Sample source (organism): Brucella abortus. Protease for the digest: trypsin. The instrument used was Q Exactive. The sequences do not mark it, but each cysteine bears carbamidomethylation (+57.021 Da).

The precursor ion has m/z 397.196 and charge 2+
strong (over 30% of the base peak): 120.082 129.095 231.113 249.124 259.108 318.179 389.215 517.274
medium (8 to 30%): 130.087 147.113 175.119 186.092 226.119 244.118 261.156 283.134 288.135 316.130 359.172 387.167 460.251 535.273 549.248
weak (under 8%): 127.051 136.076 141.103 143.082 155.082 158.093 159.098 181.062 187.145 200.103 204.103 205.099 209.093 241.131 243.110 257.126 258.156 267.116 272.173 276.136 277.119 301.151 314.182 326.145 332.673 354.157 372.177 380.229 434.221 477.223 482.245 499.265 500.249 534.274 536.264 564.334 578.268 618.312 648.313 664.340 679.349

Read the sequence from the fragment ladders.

The 2+ precursor at m/z 397.196 corresponds to a neutral mass of 792.377 Da.

y series | from C-terminus | start H2O + H+ (19.018):
y1 147.113: +128.095 = K
y2 261.156: +114.043 = N
y3 318.179: +57.023 = G
y4 389.215: +71.036 = A
y5 460.251: +71.036 = A
y6 517.274: +57.023 = G
y7 664.340: +147.066 = F
End of the y ladder to MH+: 129.04 = E

With a calculated mass of 792.377 Da, EFGAAGNK is the matched peptide.

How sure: near certain, 99%
Fragment annotation:
147.113 → y1
261.156 → y2
318.179 → y3
389.215 → y4
460.251 → y5
517.274 → y6
664.340 → y7
332.673 → y7 2+
277.119 → b2
130.087 → y1-NH3
301.151 → y3-NH3
500.249 → y6-NH3
259.108 → b2-H2O
316.130 → b3-H2O
387.167 → b4-H2O
249.124 → a2
143.082 → int. AA
200.103 → int. GAA
205.099 → int. FG
243.110 → int. AGN
257.126 → int. GAAG
276.136 → int. FGA
120.082 → imm F